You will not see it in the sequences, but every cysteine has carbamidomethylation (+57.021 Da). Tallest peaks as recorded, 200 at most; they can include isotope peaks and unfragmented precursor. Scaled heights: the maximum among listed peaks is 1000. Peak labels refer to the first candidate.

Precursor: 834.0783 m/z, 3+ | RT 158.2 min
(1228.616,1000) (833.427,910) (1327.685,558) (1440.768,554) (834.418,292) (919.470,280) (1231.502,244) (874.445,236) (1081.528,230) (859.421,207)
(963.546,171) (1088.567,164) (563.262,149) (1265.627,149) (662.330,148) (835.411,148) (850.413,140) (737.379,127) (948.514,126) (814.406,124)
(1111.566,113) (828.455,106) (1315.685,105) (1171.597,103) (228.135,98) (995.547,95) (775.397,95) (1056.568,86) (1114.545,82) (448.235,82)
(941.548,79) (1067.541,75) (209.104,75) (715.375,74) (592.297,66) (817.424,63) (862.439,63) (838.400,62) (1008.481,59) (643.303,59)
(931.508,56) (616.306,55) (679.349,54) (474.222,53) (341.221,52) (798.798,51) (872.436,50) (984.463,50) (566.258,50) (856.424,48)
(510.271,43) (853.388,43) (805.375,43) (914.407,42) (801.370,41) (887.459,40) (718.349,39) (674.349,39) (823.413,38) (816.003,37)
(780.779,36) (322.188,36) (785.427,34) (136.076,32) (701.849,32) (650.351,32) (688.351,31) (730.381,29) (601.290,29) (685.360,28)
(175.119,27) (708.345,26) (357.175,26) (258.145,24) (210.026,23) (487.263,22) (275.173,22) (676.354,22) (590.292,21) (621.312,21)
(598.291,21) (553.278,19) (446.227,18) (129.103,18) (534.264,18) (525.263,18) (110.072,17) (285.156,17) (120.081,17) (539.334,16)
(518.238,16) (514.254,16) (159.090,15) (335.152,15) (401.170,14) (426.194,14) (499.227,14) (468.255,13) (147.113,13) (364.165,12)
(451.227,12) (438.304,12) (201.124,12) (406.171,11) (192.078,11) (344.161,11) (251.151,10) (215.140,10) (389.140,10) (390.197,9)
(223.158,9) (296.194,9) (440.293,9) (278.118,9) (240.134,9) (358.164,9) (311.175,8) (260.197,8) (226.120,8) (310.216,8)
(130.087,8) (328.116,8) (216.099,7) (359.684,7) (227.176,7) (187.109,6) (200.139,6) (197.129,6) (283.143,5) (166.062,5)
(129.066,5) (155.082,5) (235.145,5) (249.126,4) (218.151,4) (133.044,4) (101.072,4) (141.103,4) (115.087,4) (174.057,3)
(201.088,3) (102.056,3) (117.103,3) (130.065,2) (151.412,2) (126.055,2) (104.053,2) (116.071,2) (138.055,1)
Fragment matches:
m/z 147.113: y1 +K
m/z 275.173: y2 +Q
m/z 390.197: y3 +D
m/z 650.351: y5 +FL
m/z 737.379: y6 +S
m/z 874.445: y7 +H
m/z 1088.567: y9 +TL
m/z 1315.685: y12 +GGL
m/z 209.104: b2 +AH
m/z 322.188: b3 +I
m/z 451.227: b4 +E
m/z 226.120: b4(2+)
m/z 566.258: b5 +D
m/z 679.349: b6 +I
m/z 850.413: b8 +GN
m/z 499.227: b9(2+) +M[Oxidation]
m/z 129.103: y1-H2O
m/z 130.087: y1-NH3
m/z 258.145: y2-NH3
m/z 856.424: y7-H2O
m/z 1081.528: y20-NH3(2+)
m/z 718.349: b7-H2O
m/z 359.684: b7-H2O(2+)
m/z 805.375: b16-NH3(2+)
m/z 101.072: immonium Q
m/z 102.056: immonium E
m/z 104.053: immonium M
m/z 110.072: immonium H
m/z 120.081: immonium F
Leading candidate: AHIEDIGNM[Oxidation]TSGGLTLHSFLDQK
How sure: confident
Monoisotopic mass: 2499.2064 Da
Explained intensity: 16%
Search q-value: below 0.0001
Protein match: Replication factor C subunit 1 (BN1205_062100, B9Q6N4)
Location: 710-732
Protein's organism: Toxoplasma gondii
Observed mass: 2499.213 Da

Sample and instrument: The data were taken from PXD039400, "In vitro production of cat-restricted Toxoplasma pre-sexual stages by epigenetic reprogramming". The study's record names Homo sapiens and Toxoplasma gondii RH. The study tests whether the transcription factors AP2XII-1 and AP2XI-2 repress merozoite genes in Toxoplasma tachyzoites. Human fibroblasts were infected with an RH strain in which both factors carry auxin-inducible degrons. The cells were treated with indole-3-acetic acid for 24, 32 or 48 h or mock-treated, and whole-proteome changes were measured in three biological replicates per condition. Recorded for this sample: strain: RH AP2XII-1 mAID / AP2XI-2 mAID; material: infected human foreskin fibroblast cells; genotype: AP2XII-1 and AP2XI-2 conditional double knockdown (auxin-inducible degron); treatment: indole-3-acetic acid (AP2 depletion); time: 48 h; medium: DMEM with 10% fetal bovine serum. Protein digestion was performed with trypsin. Source instrument: Q Exactive HF.